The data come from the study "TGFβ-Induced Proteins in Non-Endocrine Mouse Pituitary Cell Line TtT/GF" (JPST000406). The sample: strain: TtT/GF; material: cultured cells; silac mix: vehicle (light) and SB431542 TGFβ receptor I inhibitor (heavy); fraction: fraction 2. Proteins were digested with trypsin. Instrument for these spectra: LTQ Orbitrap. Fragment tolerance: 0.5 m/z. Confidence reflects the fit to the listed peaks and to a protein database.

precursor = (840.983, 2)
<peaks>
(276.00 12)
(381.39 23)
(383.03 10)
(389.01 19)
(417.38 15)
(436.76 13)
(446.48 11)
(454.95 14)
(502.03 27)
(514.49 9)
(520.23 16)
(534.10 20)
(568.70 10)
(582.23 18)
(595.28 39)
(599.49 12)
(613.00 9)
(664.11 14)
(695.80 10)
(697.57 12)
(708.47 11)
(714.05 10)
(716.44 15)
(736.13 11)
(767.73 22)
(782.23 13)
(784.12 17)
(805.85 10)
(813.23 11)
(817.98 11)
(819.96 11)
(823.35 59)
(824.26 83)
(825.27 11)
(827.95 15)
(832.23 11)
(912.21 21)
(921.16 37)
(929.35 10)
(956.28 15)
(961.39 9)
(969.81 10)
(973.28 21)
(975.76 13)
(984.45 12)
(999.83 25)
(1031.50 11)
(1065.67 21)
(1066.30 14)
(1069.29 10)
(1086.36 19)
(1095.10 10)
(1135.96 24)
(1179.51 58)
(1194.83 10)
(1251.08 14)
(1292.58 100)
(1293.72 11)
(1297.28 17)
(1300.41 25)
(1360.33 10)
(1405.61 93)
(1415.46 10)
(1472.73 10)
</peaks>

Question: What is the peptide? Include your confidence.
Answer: FQILNDEIITILDK[+6.0201] (near certain)

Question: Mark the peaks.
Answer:
m/z 1292.58: y(11)
m/z 1405.61: y(12)
m/z 1179.51: y(10)
m/z 595.28: y(5)
m/z 502.03: b(4)
m/z 1300.41: b(11)
m/z 973.28: b(8)
m/z 389.01: b(3)
m/z 1086.36: b(9)
m/z 956.28: b(8)-NH3
m/z 276.00: b(2)
m/z 1293.72: y(11) isotope
m/z 1069.29: b(9)-NH3